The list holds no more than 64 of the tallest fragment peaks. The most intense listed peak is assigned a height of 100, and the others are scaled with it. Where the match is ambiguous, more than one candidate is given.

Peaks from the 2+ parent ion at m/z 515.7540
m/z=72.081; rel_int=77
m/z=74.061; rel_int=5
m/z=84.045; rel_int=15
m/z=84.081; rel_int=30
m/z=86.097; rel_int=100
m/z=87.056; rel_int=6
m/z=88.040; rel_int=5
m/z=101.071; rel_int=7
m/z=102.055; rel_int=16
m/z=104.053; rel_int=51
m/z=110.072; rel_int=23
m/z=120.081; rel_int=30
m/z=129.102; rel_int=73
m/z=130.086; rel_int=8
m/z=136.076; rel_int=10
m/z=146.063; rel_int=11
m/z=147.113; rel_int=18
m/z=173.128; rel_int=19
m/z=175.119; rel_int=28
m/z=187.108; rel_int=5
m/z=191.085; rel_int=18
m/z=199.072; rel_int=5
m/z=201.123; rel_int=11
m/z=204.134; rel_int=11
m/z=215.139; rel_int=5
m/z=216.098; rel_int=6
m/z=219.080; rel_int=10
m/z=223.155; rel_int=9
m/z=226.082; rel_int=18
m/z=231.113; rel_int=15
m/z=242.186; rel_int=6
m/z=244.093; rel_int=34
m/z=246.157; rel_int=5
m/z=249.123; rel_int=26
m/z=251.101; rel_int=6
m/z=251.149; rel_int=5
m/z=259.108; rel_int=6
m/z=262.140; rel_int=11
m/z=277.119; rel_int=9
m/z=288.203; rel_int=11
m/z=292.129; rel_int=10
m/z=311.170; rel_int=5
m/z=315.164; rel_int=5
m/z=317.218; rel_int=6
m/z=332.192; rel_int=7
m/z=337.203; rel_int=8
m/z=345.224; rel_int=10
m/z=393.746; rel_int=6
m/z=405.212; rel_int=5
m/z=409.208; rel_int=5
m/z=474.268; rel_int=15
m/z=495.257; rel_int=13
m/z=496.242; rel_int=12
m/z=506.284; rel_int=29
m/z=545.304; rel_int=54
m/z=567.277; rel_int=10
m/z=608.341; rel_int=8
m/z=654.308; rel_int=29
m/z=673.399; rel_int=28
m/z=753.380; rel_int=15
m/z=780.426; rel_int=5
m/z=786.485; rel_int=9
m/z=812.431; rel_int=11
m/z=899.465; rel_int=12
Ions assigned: 147.113 -> y1 +K, 204.134 -> y2 +G, 332.192 -> y3 +Q, 495.257 -> y4 +Y, 608.341 -> y5 +I, 812.431 -> y7 +GF, 899.465 -> y8 +S, 219.080 -> b2 +MS, 129.102 -> y1-H2O, 130.086 -> y1-NH3, 187.108 -> y2-NH3, 315.164 -> y3-NH3, 191.085 -> a2, 292.129 -> internal SGF, 405.212 -> internal IYQ, 84.045 -> Imm-Q-NH3, 84.081 -> Imm-K-NH3, 86.097 -> Imm-L/I, 101.071 -> Imm-Q, 104.053 -> Imm-M, 120.081 -> Imm-F, 136.076 -> Imm-Y
Match: MSGFIYQGK [99%]
Mods: none | Molecular formula: C47H71N11O13S | Theoretical neutral mass: 1029.4954 Da | Bonds covered: 7 of 8 | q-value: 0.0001 | Residues the ladder does not order: G3-F4

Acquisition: The study covers Homo sapiens and Mus musculus. Proteolysis: trypsin. These spectra were measured on Q Exactive.